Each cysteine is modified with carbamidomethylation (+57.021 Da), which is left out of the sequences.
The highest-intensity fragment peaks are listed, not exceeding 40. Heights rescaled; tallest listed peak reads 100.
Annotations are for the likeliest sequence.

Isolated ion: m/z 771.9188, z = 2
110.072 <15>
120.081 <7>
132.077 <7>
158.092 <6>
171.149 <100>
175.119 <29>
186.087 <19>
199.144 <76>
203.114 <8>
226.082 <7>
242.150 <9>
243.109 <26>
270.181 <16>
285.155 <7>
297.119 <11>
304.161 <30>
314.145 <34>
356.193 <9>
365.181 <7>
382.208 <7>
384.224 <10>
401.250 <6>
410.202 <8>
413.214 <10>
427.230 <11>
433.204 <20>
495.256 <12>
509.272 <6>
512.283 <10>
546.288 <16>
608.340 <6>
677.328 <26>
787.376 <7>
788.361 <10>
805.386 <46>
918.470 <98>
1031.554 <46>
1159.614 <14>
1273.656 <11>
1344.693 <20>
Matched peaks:
158.092,y1-NH3
171.149,a2
175.119,y1
186.087,internal AN
199.144,b2
242.150,internal QI
243.109,internal NQ
270.181,b3
285.155,internal VAN
304.161,y2
314.145,internal ANQ
356.193,internal NQI
384.224,b4
413.214,internal VANQ
427.230,internal ANQI
433.204,y3
495.256,b5-NH3
512.283,b5
546.288,y4
608.340,b6-NH3
677.328,y5
787.376,y6-H2O
788.361,y6-NH3
805.386,y6
918.470,y7
1031.554,y8
1159.614,y9
1273.656,y10
1344.693,y11
Assignment: VVANQIIQMLEER
Certainty: 0.99
Modifications: none
Bond coverage: 11 of 12
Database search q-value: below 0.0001
Protein: Shikimate kinase (aroK, B6EM43)
Location: 160-172
Species: Aliivibrio salmonicida

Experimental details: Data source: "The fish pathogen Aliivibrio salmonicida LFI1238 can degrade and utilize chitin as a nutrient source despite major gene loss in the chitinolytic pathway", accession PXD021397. Sample: Aliivibrio salmonicida LFI1238. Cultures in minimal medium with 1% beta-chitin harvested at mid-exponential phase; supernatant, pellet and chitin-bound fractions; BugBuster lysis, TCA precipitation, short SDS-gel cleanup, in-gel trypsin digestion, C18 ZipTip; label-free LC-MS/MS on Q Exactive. Recorded for this sample: strain: LFI1238; medium: minimal medium with 1% beta-chitin as sole carbon source; time: mid-exponential phase. Proteolysis: trypsin. These are HCD spectra acquired on Q Exactive.